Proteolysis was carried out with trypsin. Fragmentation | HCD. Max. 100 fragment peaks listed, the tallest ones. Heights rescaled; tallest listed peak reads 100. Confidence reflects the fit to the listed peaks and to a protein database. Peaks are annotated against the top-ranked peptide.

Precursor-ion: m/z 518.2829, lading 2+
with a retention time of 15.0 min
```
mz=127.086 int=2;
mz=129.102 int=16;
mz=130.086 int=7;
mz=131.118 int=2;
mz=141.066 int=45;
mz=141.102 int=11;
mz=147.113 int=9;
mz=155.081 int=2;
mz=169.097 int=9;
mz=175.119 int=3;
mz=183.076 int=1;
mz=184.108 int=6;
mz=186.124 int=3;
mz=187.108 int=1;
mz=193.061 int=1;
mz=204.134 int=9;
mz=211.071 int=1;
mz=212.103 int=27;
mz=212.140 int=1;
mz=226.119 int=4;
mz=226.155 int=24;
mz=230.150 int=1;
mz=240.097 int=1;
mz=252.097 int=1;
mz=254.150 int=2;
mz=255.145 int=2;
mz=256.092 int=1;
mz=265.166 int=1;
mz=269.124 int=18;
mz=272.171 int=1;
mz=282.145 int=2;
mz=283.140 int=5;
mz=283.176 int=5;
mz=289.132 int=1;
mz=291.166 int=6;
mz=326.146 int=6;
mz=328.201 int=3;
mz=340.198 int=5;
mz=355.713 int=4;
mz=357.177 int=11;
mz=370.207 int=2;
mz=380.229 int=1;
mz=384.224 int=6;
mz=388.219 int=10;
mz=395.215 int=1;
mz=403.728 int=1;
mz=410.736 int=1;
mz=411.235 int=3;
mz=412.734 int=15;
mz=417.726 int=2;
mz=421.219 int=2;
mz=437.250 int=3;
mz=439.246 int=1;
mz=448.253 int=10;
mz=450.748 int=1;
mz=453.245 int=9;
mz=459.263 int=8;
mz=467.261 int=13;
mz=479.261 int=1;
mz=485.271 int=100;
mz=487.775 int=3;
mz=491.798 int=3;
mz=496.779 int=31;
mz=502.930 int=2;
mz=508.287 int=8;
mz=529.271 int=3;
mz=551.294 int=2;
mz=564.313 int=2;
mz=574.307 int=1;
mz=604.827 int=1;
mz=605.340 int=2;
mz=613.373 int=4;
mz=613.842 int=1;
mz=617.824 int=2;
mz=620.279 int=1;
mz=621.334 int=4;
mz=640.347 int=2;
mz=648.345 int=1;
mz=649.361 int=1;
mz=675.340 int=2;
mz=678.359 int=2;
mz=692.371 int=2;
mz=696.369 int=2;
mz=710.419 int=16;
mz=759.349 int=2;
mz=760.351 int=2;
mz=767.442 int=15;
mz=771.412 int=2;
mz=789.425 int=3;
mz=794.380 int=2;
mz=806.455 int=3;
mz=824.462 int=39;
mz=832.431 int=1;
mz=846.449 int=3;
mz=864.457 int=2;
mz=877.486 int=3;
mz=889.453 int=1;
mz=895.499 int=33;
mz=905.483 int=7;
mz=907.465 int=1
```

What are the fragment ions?
147.11 -> y1 +K, 204.13 -> y2 +G, 291.17 -> y3 +S, 388.22 -> y4 +P, 485.27 -> y5 +P, 710.42 -> y7 +PK, 355.71 -> y7^2+, 767.44 -> y8 +G, 384.22 -> y8^2+, 824.46 -> y9 +G, 412.73 -> y9^2+, 895.50 -> y10 +A, 448.25 -> y10^2+, 141.07 -> b1 +(+43.01)-P, 212.10 -> b2 +A, 269.12 -> b3 +G, 326.15 -> b4 +G, 551.29 -> b6 +PK, 648.35 -> b7 +P, 832.43 -> b9 +PS, 889.45 -> b10 +G, 129.10 -> y1-H2O, 130.09 -> y1-NH3, 186.12 -> y2-H2O, 187.11 -> y2-NH3, 370.21 -> y4-H2O, 467.26 -> y5-H2O, 806.46 -> y9-H2O, 403.73 -> y9-H2O^2+, 877.49 -> y10-H2O, 439.25 -> y10-H2O^2+, 184.11 -> a2, 127.09 -> internal GP-CO, 155.08 -> internal GP, 226.16 -> internal PK, 282.15 -> internal PPS, 283.14 -> internal AGGP, 283.18 -> internal GPK, 340.20 -> internal GGPK, 380.23 -> internal GPKP, 564.31 -> internal PKPPSG

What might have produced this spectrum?
  (+43.01)-PAGGPKPPSGK | 0.99

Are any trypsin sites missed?
None present.

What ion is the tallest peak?
m/z 485.271 corresponds to y5, i.e. the last 5 residues (PPSGK), charge 1+.

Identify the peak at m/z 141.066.
Peak m/z 141.066 -> b1: the first residue (P), charge 1+.